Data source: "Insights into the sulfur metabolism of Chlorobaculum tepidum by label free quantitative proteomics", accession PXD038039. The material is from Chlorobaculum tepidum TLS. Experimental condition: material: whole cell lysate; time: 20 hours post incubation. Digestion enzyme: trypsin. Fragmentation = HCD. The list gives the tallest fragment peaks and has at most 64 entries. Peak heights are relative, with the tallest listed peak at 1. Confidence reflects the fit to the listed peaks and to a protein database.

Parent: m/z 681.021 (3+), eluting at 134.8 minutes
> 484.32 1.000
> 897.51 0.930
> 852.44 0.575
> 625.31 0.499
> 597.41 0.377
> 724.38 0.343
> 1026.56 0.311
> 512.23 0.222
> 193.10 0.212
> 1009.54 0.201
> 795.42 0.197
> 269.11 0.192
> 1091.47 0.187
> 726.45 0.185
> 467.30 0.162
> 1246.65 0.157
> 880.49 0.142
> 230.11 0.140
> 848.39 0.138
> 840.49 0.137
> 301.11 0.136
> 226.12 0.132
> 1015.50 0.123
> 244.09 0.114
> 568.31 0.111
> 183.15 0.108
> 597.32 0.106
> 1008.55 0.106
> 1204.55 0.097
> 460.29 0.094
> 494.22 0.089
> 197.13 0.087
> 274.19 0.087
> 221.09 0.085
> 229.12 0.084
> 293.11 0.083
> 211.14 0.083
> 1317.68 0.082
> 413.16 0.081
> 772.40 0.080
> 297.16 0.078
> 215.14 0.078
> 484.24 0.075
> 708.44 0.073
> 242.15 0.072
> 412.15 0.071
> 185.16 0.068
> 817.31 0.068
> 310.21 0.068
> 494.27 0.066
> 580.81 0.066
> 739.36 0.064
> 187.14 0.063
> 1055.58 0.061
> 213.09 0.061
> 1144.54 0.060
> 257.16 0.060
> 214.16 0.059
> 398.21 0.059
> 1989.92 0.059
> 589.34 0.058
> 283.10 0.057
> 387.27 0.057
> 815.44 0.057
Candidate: MHGSVIVAGYEGNELPLVR (confidence 99%)
Calculated mass: 2040.0462 Da; Bonds covered: 15 of 18; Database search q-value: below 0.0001; Protein match: Chlorophyllide reductase, BchY subunit (bchY, Q8KBG1); Location: 269-287; Observed mass: 2040.041 Da; Order taken from the database: M1-H2, G3-S4, V18-R19
Peak identities:
- LP-CO internal, 183.15
- GY-CO internal, 193.10
- LP internal, 211.14
- GY internal, 221.09
- NE internal, 244.09
- y2-NH3+, 257.16
- b2+, 269.11
- y2+, 274.19
- EGN-H2O internal, 283.10
- YE internal, 293.11
- EGN internal, 301.11
- PLV internal, 310.21
- y3+, 387.27
- b8++, 398.21
- b4+, 413.16
- y4-NH3+, 467.30
- a5+, 484.24
- y4+, 484.32
- b5-H2O+, 494.22
- b5+, 512.23
- a6+, 597.32
- y5+, 597.41
- b6+, 625.31
- y6-H2O+, 708.44
- b7+, 724.38
- y6+, 726.45
- b8+, 795.42
- y7+, 840.49
- b9+, 852.44
- y8-NH3+, 880.49
- y8+, 897.51
- y9-H2O+, 1008.55
- y9-NH3+, 1009.54
- b10+, 1015.50
- y9+, 1026.56
- b11+, 1144.54
- y11+, 1246.65
- y12+, 1317.68